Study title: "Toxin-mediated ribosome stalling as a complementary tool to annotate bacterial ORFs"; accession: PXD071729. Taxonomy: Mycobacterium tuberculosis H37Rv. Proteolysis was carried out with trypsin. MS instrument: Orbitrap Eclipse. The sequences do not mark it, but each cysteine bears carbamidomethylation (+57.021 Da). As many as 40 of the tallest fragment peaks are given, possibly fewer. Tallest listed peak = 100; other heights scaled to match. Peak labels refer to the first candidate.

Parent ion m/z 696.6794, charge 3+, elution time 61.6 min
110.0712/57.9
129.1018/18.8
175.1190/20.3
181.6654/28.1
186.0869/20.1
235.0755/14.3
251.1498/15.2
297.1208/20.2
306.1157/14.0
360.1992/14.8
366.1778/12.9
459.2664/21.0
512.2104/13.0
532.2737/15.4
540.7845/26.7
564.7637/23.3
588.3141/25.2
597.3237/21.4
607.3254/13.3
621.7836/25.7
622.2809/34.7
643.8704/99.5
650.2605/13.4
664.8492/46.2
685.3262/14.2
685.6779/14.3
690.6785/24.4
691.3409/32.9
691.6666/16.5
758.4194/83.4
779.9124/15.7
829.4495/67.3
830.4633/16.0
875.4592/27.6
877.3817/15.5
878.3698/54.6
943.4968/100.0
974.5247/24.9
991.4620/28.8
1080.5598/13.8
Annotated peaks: y9 (943.4968), y7 (758.4194), y8 (829.4495), imm(H) (110.0712), b8-NH3 (878.3698), b11-NH3 2+ iso1 (622.2809), b9-NH3 (991.4620), y10 2+ (540.7845), b11-NH3 2+ (621.7836), y5 (588.3141), p-H2O 3+ (690.6785), b10-NH3 2+ (564.7637), y11 2+ (597.3237), y4 (459.2664), y1 (175.1190), b3-NH3 (297.1208), b2 (186.0869), y14 2+ (779.9124), b8-H2O (877.3817), y10-NH3 2+ (532.2737), HL internal (251.1498), y3 (360.1992), b13-H2O 2+ (685.3262), y10 (1080.5598), b6-NH3 (650.2605), b5-H2O (512.2104), DHL internal (366.1778)
Possible sequences:
- QGQTDHLDLHNAGLEVQGR (0.99)
Modified residues: none
Elemental formula: C86H138N30O31
Theoretical neutral mass: 2087.0144 Da
Share of listed intensity explained: 69%
Bonds covered: 11 of 18
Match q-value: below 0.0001
Neutral mass: 2087.016 Da
Residues whose order the peaks leave open: Q1-G2, Q3-D5, H6-D8, G13-L14, Q17-G18